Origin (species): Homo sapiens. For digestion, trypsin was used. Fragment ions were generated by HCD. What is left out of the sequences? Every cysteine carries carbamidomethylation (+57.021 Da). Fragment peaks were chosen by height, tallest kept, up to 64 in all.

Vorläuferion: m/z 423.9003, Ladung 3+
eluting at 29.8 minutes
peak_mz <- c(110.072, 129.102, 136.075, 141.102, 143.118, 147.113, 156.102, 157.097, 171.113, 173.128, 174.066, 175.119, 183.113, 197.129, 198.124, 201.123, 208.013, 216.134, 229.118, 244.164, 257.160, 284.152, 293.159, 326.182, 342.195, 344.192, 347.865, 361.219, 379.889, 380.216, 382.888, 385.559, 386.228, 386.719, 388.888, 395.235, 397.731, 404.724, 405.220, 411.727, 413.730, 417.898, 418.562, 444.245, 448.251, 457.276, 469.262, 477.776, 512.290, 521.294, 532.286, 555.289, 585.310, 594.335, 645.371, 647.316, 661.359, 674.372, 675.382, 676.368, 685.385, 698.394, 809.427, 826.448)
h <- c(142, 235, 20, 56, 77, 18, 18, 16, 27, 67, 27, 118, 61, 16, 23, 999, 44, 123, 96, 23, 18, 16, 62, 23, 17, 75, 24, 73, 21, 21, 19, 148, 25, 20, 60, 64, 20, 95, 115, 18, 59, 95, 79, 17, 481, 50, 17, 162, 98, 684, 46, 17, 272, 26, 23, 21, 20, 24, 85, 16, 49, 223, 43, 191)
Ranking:
- DLSKQLHSSVR | secure
PTMs: none; Chemical formula: C53H92N18O18; Precursor error: -3.6 ppm; Share of listed intensity explained: 77%; Observed mass: 1268.679 Da; Order taken from the database: S9-V10
Annotation: 110.07 is H immonium; 175.12 is y_1; 198.12 is internal SK-H2O; 201.12 is a_2; 216.13 is internal SK; 229.12 is b_2; 257.16 is y_2-NH3; 284.15 is y_5-H2O++; 293.16 is y_5++; 344.19 is y_3-NH3; 347.87 is y_9+++; 361.22 is y_3; 385.56 is y_10+++; 404.72 is y_7-H2O++; 405.22 is y_7-NH3++; 411.73 is b_7++; 413.73 is y_7++; 417.90 is precursor-H2O+++; 444.25 is b_4; 448.25 is y_4; 457.28 is internal LSKQ; 469.26 is y_8-NH3++; 477.78 is y_8++; 512.29 is y_9-H2O++; 521.29 is y_9++; 585.31 is y_5; 685.39 is b_6; 698.39 is y_6; 809.43 is y_7-NH3; 826.45 is y_7